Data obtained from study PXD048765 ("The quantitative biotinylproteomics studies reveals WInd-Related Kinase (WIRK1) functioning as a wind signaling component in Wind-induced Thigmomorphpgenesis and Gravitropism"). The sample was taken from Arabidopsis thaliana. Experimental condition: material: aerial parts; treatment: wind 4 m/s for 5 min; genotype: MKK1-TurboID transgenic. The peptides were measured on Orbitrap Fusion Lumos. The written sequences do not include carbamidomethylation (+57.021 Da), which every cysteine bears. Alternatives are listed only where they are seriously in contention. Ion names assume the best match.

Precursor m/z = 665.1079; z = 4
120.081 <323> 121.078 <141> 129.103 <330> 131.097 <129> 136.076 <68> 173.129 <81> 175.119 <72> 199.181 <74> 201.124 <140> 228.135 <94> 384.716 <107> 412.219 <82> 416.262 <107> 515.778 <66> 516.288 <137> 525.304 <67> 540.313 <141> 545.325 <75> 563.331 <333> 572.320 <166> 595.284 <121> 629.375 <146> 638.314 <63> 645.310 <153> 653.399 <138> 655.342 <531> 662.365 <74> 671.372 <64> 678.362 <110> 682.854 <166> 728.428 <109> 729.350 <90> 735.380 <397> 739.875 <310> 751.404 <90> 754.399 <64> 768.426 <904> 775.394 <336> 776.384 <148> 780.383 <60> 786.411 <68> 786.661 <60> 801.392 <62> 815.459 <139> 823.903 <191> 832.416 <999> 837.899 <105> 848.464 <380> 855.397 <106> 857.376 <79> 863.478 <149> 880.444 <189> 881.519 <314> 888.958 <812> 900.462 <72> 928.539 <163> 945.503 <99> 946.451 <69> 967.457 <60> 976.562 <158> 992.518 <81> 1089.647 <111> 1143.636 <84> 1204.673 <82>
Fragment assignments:
  120.081 imm. F
  175.119 y1
  201.124 a2
  228.135 internal NL
  384.716 b7^2
  412.219 internal PSNL
  416.262 y4
  525.304 internal PSNLL
  545.325 y10^2
  563.331 y5
  638.314 b6-NH3
  655.342 b6
  678.362 y6
  682.854 y12^2
  735.380 y7
  739.875 y13^2
  751.404 b7-NH3
  768.426 b7
  775.394 y14^2
  776.384 b14-NH3^2
  823.903 y15-NH3^2
  832.416 y15^2
  848.464 y8
  880.444 y16-NH3^2
  881.519 b8
  888.958 y16^2
  945.503 y17^2
  976.562 y9
  1089.647 y10
  1204.673 y11
Shortlist:
1. DLKPSNLLLNANCDLKLGDFGLAR (0.65)
2. DLKPSNLLLNANCDLKIGDFGLAR (0.35)
Leucine and isoleucine cannot be told apart here.